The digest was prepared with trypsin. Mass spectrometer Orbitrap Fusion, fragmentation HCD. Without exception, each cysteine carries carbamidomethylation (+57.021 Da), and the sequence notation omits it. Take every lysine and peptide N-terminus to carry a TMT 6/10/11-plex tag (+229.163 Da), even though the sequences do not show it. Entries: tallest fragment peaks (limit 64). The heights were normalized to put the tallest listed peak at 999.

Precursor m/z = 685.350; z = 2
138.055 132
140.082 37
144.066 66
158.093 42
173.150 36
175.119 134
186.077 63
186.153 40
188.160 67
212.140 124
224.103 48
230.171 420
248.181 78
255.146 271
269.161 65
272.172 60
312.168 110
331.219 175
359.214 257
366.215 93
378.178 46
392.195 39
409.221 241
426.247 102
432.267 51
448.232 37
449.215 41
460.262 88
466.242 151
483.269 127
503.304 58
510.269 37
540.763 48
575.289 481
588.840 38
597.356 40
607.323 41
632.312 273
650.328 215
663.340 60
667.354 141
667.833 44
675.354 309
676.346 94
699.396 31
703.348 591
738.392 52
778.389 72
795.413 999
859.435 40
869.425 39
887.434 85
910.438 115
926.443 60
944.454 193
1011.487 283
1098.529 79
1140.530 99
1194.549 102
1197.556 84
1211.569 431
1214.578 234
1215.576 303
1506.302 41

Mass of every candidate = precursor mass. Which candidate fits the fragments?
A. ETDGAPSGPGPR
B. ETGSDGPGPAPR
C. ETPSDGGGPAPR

A: ETDGAPSGPGPR. Matches among the b and y ions: 17 for A, 7 for B and 7 for C.

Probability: 99%
Peak labels:
| m/z | ion |
|---|---|
| 158.093 | y1-NH3+ |
| 175.119 | y1+ |
| 230.171 | whole tag |
| 255.146 | y2-NH3+ |
| 272.172 | y2+ |
| 312.168 | y3-NH3+ |
| 331.219 | a1+ |
| 359.214 | b1+ |
| 409.221 | y4-NH3+ |
| 426.247 | y4+ |
| 432.267 | a2+ |
| 460.262 | b2+ |
| 466.242 | y5-NH3+ |
| 483.269 | y5+ |
| 575.289 | b3+ |
| 632.312 | b4+ |
| 650.328 | y7-NH3+ |
| 667.354 | y7+ |
| 675.354 | a5+ |
| 676.346 | precursor-H2O++ |
| 703.348 | b5+ |
| 738.392 | y8+ |
| 778.389 | y9-NH3+ |
| 795.413 | y9+ |
| 859.435 | a7+ |
| 869.425 | b7-H2O+ |
| 887.434 | b7+ |
| 910.438 | y10+ |
| 926.443 | b8-H2O+ |
| 944.454 | b8+ |
| 1011.487 | y11+ |
| 1098.529 | b10+ |